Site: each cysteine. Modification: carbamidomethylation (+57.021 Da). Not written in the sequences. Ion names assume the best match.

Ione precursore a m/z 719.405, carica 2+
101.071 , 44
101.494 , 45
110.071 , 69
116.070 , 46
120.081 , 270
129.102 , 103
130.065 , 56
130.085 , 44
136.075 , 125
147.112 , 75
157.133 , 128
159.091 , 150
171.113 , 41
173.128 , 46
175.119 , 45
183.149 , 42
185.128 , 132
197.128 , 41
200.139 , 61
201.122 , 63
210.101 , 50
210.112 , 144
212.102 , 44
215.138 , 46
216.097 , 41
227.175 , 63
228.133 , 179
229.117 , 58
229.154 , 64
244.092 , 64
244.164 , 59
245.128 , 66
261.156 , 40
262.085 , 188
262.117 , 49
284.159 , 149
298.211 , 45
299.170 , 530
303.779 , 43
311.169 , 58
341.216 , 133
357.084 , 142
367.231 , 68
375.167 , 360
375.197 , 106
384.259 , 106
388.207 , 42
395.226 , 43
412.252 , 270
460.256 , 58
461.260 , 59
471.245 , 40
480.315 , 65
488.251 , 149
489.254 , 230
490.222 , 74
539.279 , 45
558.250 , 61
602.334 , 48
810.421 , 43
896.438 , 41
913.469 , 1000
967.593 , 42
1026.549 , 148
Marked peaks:
147.112: y1
261.156: y2
375.197: y4
490.222: y5
913.469: y9
1026.549: y10
185.128: b2
299.170: b3
412.252: b4
129.102: y1-H2O
130.085: y1-NH3
896.438: y9-NH3
395.226: b4-NH3
157.133: a2
384.259: a4
311.169: int. PNV
341.216: int. LNL
539.279: int. PNVLD
Top hit: ALNLLPNVLDGGNK 99%
Mods: none
Formula: C63H108N18O20
Calculated monoisotopic mass: 1436.7987 Da
Intensity explained: 44%
Cleavages seen: 8 of 13
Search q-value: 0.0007
Protein: DNA mismatch repair protein MSH2 (LOC116286300, A0A6P8GZU7)
Observed mass: 1436.795 Da

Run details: Biological source: Actinia fragacea. Conditions of this sample: extract: SDT buffer protein extract, trypsin digest. Enzyme: trypsin. Run on Q Exactive HF, fragmented with HCD.